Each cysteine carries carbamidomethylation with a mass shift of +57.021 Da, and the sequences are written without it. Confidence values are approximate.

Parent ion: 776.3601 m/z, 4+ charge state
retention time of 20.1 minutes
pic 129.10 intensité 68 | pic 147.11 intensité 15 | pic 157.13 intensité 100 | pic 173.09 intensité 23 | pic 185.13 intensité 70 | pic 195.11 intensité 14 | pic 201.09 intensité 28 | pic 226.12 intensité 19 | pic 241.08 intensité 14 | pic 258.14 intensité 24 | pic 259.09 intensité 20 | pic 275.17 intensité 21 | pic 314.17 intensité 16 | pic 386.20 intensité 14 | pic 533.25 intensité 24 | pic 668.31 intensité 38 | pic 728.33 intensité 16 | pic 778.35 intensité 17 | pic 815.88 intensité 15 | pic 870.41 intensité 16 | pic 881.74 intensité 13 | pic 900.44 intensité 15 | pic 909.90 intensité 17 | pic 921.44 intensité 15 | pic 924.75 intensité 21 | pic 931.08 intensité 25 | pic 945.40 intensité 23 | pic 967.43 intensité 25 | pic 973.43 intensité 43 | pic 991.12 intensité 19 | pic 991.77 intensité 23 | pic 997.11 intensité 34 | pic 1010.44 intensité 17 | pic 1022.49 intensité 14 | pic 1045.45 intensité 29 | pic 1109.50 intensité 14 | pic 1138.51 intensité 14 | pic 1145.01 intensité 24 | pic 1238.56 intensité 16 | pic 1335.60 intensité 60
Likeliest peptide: LAEEENKAKAEASSGDHPTDTEMKEEQK - 0.99
Theoretical neutral mass: 3101.4095 Da
Error: +0.6 ppm
Explained intensity: 77%
Taxon: Homo sapiens
Neutral mass: 3101.411 Da
Residues the ladder does not order: E4-K7, A10-E11, S13-D16, T19-D20, E22-K24
Identified fragments: 129.10 y1-H2O+, 147.11 y1+, 157.13 a2+, 173.09 AE-CO internal, 185.13 b2+, 201.09 AE internal, 241.08 EE-H2O internal, 258.14 y2-NH3+, 259.09 EE internal, 275.17 y2+, 314.17 b3+, 386.20 y3-H2O+, 533.25 y4+, 668.31 y11++, 728.33 y12-NH3++, 815.88 b16++, 909.90 y16++, 921.44 y7+, 945.40 y17++, 973.43 y26+++, 997.11 y27+++, 1022.49 y8+, 1045.45 y19++, 1109.50 y20++, 1145.01 y21++, 1238.56 y10+, 1335.60 y11+

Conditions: This one is from Homo sapiens. Sample conditions: clinical group: histologically normal; time: fetal; material: heart; extract: basic reversed-phase peptide fractionation; method: basic reversed-phase fractionation, LTQ Orbitrap Elite; fraction: 18. Digestion of the proteins employed trypsin. Peptide fragmentation: HCD.